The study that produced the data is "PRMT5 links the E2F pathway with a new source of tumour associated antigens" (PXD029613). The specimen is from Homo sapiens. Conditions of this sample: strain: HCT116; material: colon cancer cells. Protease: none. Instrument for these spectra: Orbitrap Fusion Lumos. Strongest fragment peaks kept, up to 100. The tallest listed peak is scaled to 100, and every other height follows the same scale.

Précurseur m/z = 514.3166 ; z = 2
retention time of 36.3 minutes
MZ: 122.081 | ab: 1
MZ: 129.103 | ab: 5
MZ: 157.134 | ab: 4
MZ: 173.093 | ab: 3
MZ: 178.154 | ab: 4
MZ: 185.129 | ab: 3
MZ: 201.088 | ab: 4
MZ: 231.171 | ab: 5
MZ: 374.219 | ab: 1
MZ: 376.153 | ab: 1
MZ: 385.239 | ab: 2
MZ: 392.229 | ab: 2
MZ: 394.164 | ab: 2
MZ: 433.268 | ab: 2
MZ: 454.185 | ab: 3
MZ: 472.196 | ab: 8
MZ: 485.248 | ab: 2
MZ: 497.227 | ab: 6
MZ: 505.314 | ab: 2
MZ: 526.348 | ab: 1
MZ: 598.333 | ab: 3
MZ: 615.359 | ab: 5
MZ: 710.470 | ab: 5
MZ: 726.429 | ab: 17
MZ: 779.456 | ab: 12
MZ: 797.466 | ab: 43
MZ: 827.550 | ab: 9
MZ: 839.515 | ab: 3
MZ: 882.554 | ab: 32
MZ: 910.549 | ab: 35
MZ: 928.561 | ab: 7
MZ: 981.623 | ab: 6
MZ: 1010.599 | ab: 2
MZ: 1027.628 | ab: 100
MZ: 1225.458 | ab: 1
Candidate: AEQRLKAIV
Certainty: 0.99
PTMs: none
Chemical formula: C45H82N14O13
Precursor mass error: +0.1 ppm
Explained intensity: 79%
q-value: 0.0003
From protein: Conserved oligomeric Golgi complex subunit 4 (COG4, Q9H9E3)
Position in protein: 191-199
Residues whose order the peaks leave open: A1-E2, Q3-R4
Ion assignments: a2 at 173.09 | b2 at 201.09 | y2 at 231.17 | b4 at 485.25 | p-H2O(2+) at 505.31 | int QRLK at 526.35 | b5 at 598.33 | b6 at 726.43 | b7-H2O at 779.46 | b7 at 797.47 | y7 at 827.55 | a8 at 882.55 | b8 at 910.55 | p at 1027.63